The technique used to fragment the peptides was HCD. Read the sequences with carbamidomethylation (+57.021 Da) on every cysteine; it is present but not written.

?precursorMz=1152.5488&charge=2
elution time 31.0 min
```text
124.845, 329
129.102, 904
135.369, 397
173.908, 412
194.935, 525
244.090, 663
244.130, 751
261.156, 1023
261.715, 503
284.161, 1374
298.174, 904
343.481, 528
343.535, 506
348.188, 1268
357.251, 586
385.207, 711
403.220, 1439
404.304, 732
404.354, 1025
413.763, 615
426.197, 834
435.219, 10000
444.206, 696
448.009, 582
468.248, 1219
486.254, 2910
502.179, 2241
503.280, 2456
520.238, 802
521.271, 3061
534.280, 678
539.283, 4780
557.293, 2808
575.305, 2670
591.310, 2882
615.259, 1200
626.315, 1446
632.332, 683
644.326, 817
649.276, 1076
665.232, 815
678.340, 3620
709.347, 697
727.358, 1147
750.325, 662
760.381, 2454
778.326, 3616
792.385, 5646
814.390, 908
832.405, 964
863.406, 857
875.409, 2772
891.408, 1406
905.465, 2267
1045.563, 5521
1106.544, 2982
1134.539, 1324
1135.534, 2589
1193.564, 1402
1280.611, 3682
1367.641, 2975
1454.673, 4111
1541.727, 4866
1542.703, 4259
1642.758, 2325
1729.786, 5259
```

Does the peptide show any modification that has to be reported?
No, nothing to report.

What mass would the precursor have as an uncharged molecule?
Applying (m/z − 1.00728) × 2 yields 2303.083 Da.

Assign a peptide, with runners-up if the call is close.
{"STLTTASTSSSSSSNLNSGVSSNK": "99%"}

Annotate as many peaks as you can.
129.102 y1-H2O | 244.130 y2-NH3 | 261.156 y2 | 284.161 b3-H2O | 348.188 y3 | 385.207 b4-H2O | 403.220 b4 | 435.219 y4 | 486.254 b5-H2O | 557.293 b6-H2O | 575.305 b6 | 591.310 y6 | 644.326 b7-H2O | 678.340 y7 | 792.385 y8 | 832.405 b9-H2O | 905.465 y9 | 1106.544 y11 | 1193.564 y12 | 1280.611 y13 | 1367.641 y14 | 1454.673 y15 | 1642.758 y17 | 1729.786 y18